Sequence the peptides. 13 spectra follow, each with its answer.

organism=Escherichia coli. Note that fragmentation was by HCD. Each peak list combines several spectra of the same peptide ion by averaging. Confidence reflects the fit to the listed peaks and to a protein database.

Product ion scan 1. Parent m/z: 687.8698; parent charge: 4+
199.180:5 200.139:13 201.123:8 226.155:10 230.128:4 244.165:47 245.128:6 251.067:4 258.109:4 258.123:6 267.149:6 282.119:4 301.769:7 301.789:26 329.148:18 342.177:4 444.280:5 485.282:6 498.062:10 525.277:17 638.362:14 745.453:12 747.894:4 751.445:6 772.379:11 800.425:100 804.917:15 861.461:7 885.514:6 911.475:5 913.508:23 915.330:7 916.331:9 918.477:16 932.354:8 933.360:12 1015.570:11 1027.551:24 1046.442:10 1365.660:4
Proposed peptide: RGLSASDLINLNADRLQC(cam)LLSGHPK
Probability: 0.90
Calculated mass: 2747.4501 Da | Explained intensity: 61% | Bond coverage: 11 of 24
Assignments:
199.180 5 ?
200.139 13 ?
201.123 8 LS internal
226.155 10 y2-H2O
230.128 4 ?
244.165 47 y2
245.128 6 ?
251.067 4 ?
258.109 4 ?
258.123 6 ?
267.149 6 ?
282.119 4 SGH internal
301.769 7 ?
301.789 26 ?
329.148 18 ?
342.177 4 NLN internal
444.280 5 ?
485.282 6 b5
498.062 10 ?
525.277 17 y5
638.362 14 y6
745.453 12 ?
747.894 4 y13^2
751.445 6 y7
772.379 11 ?
800.425 100 b8
804.917 15 y14^2
861.461 7 y15^2
885.514 6 a9
911.475 5 y8
913.508 23 b9
915.330 7 ?
916.331 9 ?
918.477 16 y16^2
932.354 8 ?
933.360 12 ?
1015.570 11 ?
1027.551 24 b10
1046.442 10 ?
1365.660 4 ?

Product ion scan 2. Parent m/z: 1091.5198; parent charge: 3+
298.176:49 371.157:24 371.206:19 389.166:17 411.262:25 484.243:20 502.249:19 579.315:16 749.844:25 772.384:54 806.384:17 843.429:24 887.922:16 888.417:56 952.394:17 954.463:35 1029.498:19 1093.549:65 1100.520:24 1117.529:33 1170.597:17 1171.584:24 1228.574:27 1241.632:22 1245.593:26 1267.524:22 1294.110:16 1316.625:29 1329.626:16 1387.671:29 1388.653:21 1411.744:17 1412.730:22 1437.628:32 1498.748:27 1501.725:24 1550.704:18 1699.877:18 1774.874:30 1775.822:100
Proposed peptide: SATELLAYC(cam)N(deam)ETGYSLSGLAMQNELALHSK
Probability: 0.90
Calculated mass: 3271.5377 Da | Explained intensity: 23% | Bond coverage: 9 of 29
Assignments:
298.176 49 ?
371.157 24 b4-H2O
371.206 19 y3
389.166 17 b4
411.262 25 ?
484.243 20 b5-H2O
502.249 19 b5
579.315 16 ?
749.844 25 ?
772.384 54 ?
806.384 17 ?
843.429 24 ?
887.922 16 ?
888.417 56 ?
952.394 17 ?
954.463 35 ?
1029.498 19 ?
1093.549 65 ?
1100.520 24 ?
1117.529 33 ?
1170.597 17 y10
1171.584 24 y10 iso1
1228.574 27 ?
1241.632 22 y11
1245.593 26 ?
1267.524 22 ?
1294.110 16 y23^2
1316.625 29 ?
1329.626 16 y24^2
1387.671 29 ?
1388.653 21 ?
1411.744 17 y13
1412.730 22 y13 iso1
1437.628 32 ?
1498.748 27 y14
1501.725 24 ?
1550.704 18 ?
1699.877 18 ?
1774.874 30 ?
1775.822 100 ?

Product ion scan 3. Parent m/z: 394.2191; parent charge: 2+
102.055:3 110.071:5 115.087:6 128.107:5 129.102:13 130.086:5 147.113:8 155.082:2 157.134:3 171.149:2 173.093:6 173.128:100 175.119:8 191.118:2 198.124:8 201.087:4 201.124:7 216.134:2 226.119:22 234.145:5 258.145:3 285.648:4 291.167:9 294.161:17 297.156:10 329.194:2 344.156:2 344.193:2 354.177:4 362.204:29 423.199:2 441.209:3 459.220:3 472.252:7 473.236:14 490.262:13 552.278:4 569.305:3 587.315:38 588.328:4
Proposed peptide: SIPQAGSK
Probability: 0.99
Calculated mass: 786.4236 Da | Explained intensity: 86% | Bond coverage: 6 of 7
Assignments:
102.055 3 ?
110.071 5 ?
115.087 6 ?
128.107 5 ?
129.102 13 y1-H2O
130.086 5 y1-NH3
147.113 8 y1
155.082 2 ?
157.134 3 ?
171.149 2 ?
173.093 6 y4-NH3^2
173.128 100 a2
175.119 8 ?
191.118 2 ?
198.124 8 PQ-CO internal
201.087 4 ?
201.124 7 b2
216.134 2 y2-H2O
226.119 22 PQ internal
234.145 5 y2
258.145 3 ?
285.648 4 y6-NH3^2
291.167 9 y3
294.161 17 y6^2
297.156 10 PQA internal
329.194 2 ?
344.156 2 QAGS internal
344.193 2 y4-H2O
354.177 4 PQAG internal
362.204 29 y4
423.199 2 ?
441.209 3 PQAGS internal
459.220 3 ?
472.252 7 y5-H2O
473.236 14 y5-NH3
490.262 13 y5
552.278 4 ?
569.305 3 y6-H2O
587.315 38 y6
588.328 4 y6 iso1

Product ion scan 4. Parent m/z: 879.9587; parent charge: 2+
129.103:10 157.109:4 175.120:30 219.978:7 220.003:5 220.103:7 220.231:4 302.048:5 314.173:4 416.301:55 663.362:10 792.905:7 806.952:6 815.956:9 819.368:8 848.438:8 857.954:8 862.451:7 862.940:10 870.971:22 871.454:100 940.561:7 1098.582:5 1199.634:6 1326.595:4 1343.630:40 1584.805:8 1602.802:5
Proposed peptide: RTGNMMQPQLADKIR
Probability: 0.90
Calculated mass: 1757.9029 Da | Explained intensity: 74% | Bond coverage: 5 of 14
Assignments:
129.103 10 ?
157.109 4 y1-H2O
175.120 30 y1
219.978 7 ?
220.003 5 ?
220.103 7 ?
220.231 4 ?
302.048 5 ?
314.173 4 ?
416.301 55 y3
663.362 10 ?
792.905 7 b14^2
806.952 6 ?
815.956 9 ?
819.368 8 b7
848.438 8 ?
857.954 8 ?
862.451 7 ?
862.940 10 ?
870.971 22 precursor-H2O^2
871.454 100 precursor-NH3^2
940.561 7 y8
1098.582 5 ?
1199.634 6 y10
1326.595 4 b12-NH3
1343.630 40 b12
1584.805 8 b14
1602.802 5 y14

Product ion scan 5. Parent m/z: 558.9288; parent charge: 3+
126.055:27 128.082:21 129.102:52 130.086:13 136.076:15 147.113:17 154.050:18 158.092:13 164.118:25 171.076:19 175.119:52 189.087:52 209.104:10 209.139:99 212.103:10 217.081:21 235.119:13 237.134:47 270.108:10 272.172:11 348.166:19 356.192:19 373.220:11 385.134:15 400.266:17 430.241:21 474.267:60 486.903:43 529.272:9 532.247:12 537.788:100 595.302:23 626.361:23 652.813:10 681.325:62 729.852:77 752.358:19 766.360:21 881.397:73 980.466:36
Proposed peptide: SEPGDDYREPEKPR
Probability: 0.99
Calculated mass: 1673.7645 Da | Explained intensity: 45% | Bond coverage: 9 of 13
Assignments:
126.055 27 ?
128.082 21 ?
129.102 52 ?
130.086 13 ?
136.076 15 Imm-Y
147.113 17 ?
154.050 18 ?
158.092 13 y1-NH3
164.118 25 ?
171.076 19 ?
175.119 52 y1
189.087 52 a2
209.104 10 ?
209.139 99 ?
212.103 10 ?
217.081 21 b2
235.119 13 ?
237.134 47 ?
270.108 10 PGD internal
272.172 11 y2
348.166 19 ?
356.192 19 ?
373.220 11 ?
385.134 15 PGDD internal
400.266 17 y3
430.241 21 ?
474.267 60 ?
486.903 43 y12^3
529.272 9 y8-NH3^2
532.247 12 ?
537.788 100 y8^2
595.302 23 y9^2
626.361 23 y5
652.813 10 y10^2
681.325 62 y11^2
729.852 77 y12^2
752.358 19 ?
766.360 21 ?
881.397 73 ?
980.466 36 ?

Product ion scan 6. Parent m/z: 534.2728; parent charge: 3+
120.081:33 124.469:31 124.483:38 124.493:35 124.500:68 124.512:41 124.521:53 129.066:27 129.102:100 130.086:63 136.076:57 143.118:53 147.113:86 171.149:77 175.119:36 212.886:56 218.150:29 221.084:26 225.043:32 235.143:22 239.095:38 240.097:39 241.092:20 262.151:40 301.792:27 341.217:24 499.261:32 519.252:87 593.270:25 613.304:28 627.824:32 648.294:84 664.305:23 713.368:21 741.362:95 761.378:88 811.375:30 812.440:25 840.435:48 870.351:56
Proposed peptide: RINDNQVIEGAESR
Probability: 0.99
Calculated mass: 1599.7965 Da | Explained intensity: 33% | Bond coverage: 8 of 13
Assignments:
120.081 33 ?
124.469 31 ?
124.483 38 ?
124.493 35 ?
124.500 68 ?
124.512 41 ?
124.521 53 ?
129.066 27 ?
129.102 100 ?
130.086 63 ?
136.076 57 ?
143.118 53 ?
147.113 86 ?
171.149 77 ?
175.119 36 y1
212.886 56 ?
218.150 29 ?
221.084 26 ?
225.043 32 ?
235.143 22 ?
239.095 38 ?
240.097 39 ?
241.092 20 ?
262.151 40 y2
301.792 27 ?
341.217 24 QVI internal
499.261 32 b4
519.252 87 y5
593.270 25 ?
613.304 28 b5
627.824 32 ?
648.294 84 y6
664.305 23 ?
713.368 21 a6
741.362 95 b6
761.378 88 y7
811.375 30 ?
812.440 25 a7
840.435 48 b7
870.351 56 ?

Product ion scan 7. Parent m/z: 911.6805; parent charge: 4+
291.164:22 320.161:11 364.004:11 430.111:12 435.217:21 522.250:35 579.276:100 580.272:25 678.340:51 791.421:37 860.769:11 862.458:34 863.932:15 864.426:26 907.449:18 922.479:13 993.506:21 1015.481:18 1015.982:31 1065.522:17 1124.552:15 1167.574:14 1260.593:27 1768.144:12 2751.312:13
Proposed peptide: RYQEGSVQTDVLHN(deam)VSFSVGEGEMMAIVGSSGSGK
Probability: 0.90
Calculated mass: 3642.6930 Da | Explained intensity: 83% | Bond coverage: 12 of 34
Assignments:
291.164 22 y3
320.161 11 b2
364.004 11 ?
430.111 12 ?
435.217 21 y5
522.250 35 y6
579.276 100 y7
580.272 25 y7 iso1
678.340 51 y8
791.421 37 y9
860.769 11 ?
862.458 34 y10
863.932 15 ?
864.426 26 b15^2
907.449 18 precursor-NH3^4
922.479 13 ?
993.506 21 y11
1015.481 18 ?
1015.982 31 b18-H2O^2
1065.522 17 b19-H2O^2
1124.552 15 y12
1167.574 14 b21^2
1260.593 27 b23^2
1768.144 12 ?
2751.312 13 ?

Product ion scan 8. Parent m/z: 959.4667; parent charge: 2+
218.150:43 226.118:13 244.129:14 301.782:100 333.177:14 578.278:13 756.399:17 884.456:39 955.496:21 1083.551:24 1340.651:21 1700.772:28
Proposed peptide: RQTEQLQAQQESSADKA
Probability: 0.90
Calculated mass: 1916.9188 Da | Explained intensity: 68% | Bond coverage: 7 of 16
Assignments:
218.150 43 y2
226.118 13 ?
244.129 14 DK internal
301.782 100 ?
333.177 14 y3
578.278 13 y6
756.399 17 b6
884.456 39 b7
955.496 21 b8
1083.551 24 b9
1340.651 21 b11
1700.772 28 b15

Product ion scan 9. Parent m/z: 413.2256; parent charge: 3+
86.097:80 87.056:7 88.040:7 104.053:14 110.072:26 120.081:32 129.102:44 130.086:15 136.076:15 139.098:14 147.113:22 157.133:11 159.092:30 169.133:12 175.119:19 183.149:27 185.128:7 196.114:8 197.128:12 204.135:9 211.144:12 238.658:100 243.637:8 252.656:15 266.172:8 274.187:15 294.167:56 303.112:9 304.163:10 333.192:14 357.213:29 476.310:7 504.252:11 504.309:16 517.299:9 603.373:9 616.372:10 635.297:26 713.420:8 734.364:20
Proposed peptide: RHPLVMGNWK
Probability: 0.99
Calculated mass: 1236.6550 Da | Explained intensity: 59% | Bond coverage: 7 of 9
Assignments:
86.097 80 Imm-L/I
87.056 7 Imm-N
88.040 7 ?
104.053 14 Imm-M
110.072 26 Imm-H
120.081 32 ?
129.102 44 y1-H2O
130.086 15 y1-NH3
136.076 15 ?
139.098 14 ?
147.113 22 y1
157.133 11 ?
159.092 30 Imm-W
169.133 12 ?
175.119 19 ?
183.149 27 PL-CO internal
185.128 7 ?
196.114 8 b3^2
197.128 12 ?
204.135 9 ?
211.144 12 PL internal
238.658 100 ?
243.637 8 ?
252.656 15 b4^2
266.172 8 a2
274.187 15 ?
294.167 56 b2
303.112 9 MGN internal
304.163 10 ?
333.192 14 y2
357.213 29 ?
476.310 7 a4
504.252 11 y4
504.309 16 b4
517.299 9 ?
603.373 9 b5
616.372 10 ?
635.297 26 y5
713.420 8 ?
734.364 20 y6

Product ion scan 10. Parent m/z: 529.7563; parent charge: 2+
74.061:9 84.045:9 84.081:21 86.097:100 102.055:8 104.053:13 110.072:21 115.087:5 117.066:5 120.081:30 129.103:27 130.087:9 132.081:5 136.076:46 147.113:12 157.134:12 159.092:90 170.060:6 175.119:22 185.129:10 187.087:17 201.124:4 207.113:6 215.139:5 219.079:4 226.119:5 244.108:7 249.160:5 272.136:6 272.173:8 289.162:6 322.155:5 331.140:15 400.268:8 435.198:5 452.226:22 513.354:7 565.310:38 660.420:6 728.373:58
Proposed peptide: SGWYLYNR
Probability: 0.99
Calculated mass: 1057.4981 Da | Explained intensity: 60% | Bond coverage: 5 of 7
Assignments:
74.061 9 ?
84.045 9 ?
84.081 21 ?
86.097 100 Imm-L/I
102.055 8 ?
104.053 13 ?
110.072 21 ?
115.087 5 ?
117.066 5 a2
120.081 30 ?
129.103 27 ?
130.087 9 ?
132.081 5 ?
136.076 46 Imm-Y
147.113 12 ?
157.134 12 ?
159.092 90 Imm-W
170.060 6 ?
175.119 22 y1
185.129 10 ?
187.087 17 ?
201.124 4 ?
207.113 6 ?
215.139 5 ?
219.079 4 ?
226.119 5 ?
244.108 7 GW internal
249.160 5 ?
272.136 6 y2-NH3
272.173 8 ?
289.162 6 y2
322.155 5 ?
331.140 15 b3
400.268 8 ?
435.198 5 y3-NH3
452.226 22 y3
513.354 7 ?
565.310 38 y4
660.420 6 ?
728.373 58 y5

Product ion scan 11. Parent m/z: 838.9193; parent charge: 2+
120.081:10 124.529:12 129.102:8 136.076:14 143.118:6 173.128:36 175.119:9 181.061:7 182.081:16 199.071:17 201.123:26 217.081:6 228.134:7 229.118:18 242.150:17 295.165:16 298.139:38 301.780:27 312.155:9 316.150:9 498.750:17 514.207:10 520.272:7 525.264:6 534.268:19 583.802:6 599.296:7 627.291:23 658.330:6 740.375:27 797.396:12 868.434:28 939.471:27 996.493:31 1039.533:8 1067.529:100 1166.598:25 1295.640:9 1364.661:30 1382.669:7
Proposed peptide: SMTGHLLGAAGAVESIY
Probability: 0.99
Calculated mass: 1675.8240 Da | Explained intensity: 86% | Bond coverage: 12 of 16
Assignments:
120.081 10 ?
124.529 12 ?
129.102 8 ?
136.076 14 Imm-Y
143.118 6 ?
173.128 36 SI-CO internal
175.119 9 ?
181.061 7 ?
182.081 16 y1
199.071 17 ES-H2O internal
201.123 26 SI internal
217.081 6 ES internal
228.134 7 GAV internal
229.118 18 VE internal
242.150 17 LGA internal
295.165 16 y2
298.139 38 VES-H2O internal
301.780 27 ?
312.155 9 ?
316.150 9 VES internal
498.750 17 b11^2
514.207 10 b5
520.272 7 ?
525.264 6 b12-H2O^2
534.268 19 b12^2
583.802 6 b13^2
599.296 7 a6
627.291 23 b6
658.330 6 ?
740.375 27 b7
797.396 12 b8
868.434 28 b9
939.471 27 b10
996.493 31 b11
1039.533 8 a12
1067.529 100 b12
1166.598 25 b13
1295.640 9 b14
1364.661 30 b15-H2O
1382.669 7 b15

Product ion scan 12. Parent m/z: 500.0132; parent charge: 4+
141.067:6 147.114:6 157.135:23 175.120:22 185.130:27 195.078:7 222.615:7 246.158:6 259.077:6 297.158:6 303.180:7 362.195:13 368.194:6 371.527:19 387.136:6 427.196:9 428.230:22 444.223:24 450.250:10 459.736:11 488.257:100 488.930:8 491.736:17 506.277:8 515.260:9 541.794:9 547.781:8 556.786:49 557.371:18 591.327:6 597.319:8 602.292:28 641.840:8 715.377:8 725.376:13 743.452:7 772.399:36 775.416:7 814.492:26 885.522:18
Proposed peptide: RRYAEIADHLGLSAPGDR
Probability: 0.90
Calculated mass: 1996.0239 Da | Explained intensity: 63% | Bond coverage: 8 of 17
Assignments:
141.067 6 ?
147.114 6 ?
157.135 23 IA-CO internal
175.120 22 y1
185.130 27 IA internal
195.078 7 ?
222.615 7 y4^2
246.158 6 ?
259.077 6 ?
297.158 6 ?
303.180 7 ?
362.195 13 ?
368.194 6 ?
371.527 19 b9^3
387.136 6 ?
427.196 9 y4-NH3
428.230 22 b11^3
444.223 24 y4
450.250 10 ?
459.736 11 ?
488.257 100 b8^2
488.930 8 ?
491.736 17 ?
506.277 8 ?
515.260 9 y5
541.794 9 ?
547.781 8 b9-H2O^2
556.786 49 b9^2
557.371 18 ?
591.327 6 ?
597.319 8 ?
602.292 28 y6
641.840 8 b11^2
715.377 8 y7
725.376 13 ?
743.452 7 ?
772.399 36 y8
775.416 7 ?
814.492 26 ?
885.522 18 ?

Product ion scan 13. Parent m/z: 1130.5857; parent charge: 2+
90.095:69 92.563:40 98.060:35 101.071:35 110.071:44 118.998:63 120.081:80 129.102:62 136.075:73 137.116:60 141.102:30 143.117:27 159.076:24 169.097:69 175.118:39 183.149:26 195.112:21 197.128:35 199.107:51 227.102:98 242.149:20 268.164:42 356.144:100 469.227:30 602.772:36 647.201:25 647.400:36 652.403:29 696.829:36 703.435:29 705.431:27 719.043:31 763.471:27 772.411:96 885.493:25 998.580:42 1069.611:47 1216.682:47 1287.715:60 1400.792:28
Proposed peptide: SATGLDEDALAFALLPLAAACAR
Probability: 0.90
Calculated mass: 2259.1569 Da | Explained intensity: 27% | Bond coverage: 9 of 22
Assignments:
90.095 69 ?
92.563 40 ?
98.060 35 ?
101.071 35 ?
110.071 44 ?
118.998 63 ?
120.081 80 Imm-F
129.102 62 ?
136.075 73 ?
137.116 60 ?
141.102 30 ?
143.117 27 ?
159.076 24 b2
169.097 69 ?
175.118 39 y1
183.149 26 ?
195.112 21 ?
197.128 35 ?
199.107 51 ?
227.102 98 ?
242.149 20 ?
268.164 42 ?
356.144 100 ?
469.227 30 ?
602.772 36 ?
647.201 25 ?
647.400 36 ?
652.403 29 ?
696.829 36 ?
703.435 29 ?
705.431 27 ?
719.043 31 ?
763.471 27 ?
772.411 96 y8
885.493 25 y9
998.580 42 y10
1069.611 47 y11
1216.682 47 y12
1287.715 60 y13
1400.792 28 y14